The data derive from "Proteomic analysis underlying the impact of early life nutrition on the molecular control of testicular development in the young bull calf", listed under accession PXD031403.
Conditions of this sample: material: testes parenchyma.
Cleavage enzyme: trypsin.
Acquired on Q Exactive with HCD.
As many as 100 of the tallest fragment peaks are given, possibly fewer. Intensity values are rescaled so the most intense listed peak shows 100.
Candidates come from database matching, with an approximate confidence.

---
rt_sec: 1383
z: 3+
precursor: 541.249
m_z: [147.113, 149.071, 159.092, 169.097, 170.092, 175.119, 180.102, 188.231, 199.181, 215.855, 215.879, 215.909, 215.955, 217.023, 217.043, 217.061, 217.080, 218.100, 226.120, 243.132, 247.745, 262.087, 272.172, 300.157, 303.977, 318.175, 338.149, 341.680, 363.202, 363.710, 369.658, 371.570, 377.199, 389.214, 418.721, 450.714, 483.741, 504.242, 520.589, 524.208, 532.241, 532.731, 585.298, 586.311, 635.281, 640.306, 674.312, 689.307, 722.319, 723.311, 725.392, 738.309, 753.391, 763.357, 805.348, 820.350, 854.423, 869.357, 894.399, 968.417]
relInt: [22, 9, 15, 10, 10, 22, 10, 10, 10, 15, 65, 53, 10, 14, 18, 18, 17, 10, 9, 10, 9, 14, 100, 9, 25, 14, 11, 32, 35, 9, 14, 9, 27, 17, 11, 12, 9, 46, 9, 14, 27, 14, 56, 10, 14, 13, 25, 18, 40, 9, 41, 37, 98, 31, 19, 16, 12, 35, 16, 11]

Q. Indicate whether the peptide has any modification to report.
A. Yes, the peptide bears oxidation on M8.

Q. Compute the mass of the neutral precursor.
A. Subtract 1.00728 from the m/z and multiply the result by 3: 1620.725 Da.

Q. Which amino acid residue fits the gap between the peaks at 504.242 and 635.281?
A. Peak-to-peak difference 131.039; matches methionine (M), residue mass 131.040.

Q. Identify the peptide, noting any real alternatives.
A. LGREEPAM[+15.9949]SMDANGK (prob. 90%) or LGREEPAMSM[+15.9949]DANGK (prob. 5%)

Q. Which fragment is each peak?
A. {"147.113": "y1", "318.175": "y3", "341.680": "b6 2+", "377.199": "b7 2+", "389.214": "y4", "450.714": "b8 2+", "504.242": "y5", "585.298": "b5", "635.281": "y6", "722.319": "y7", "725.392": "a7", "738.309": "b14 2+", "753.391": "b7", "805.348": "y8-CH4SO", "869.357": "y8"}

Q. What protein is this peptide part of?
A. Coatomer subunit beta' (COPB2, P35605), residues 299 to 313.

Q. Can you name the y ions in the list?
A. y1, y3, y4, y5, y6, y7 and y8.

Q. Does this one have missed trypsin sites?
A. Uncut after R3; total 1.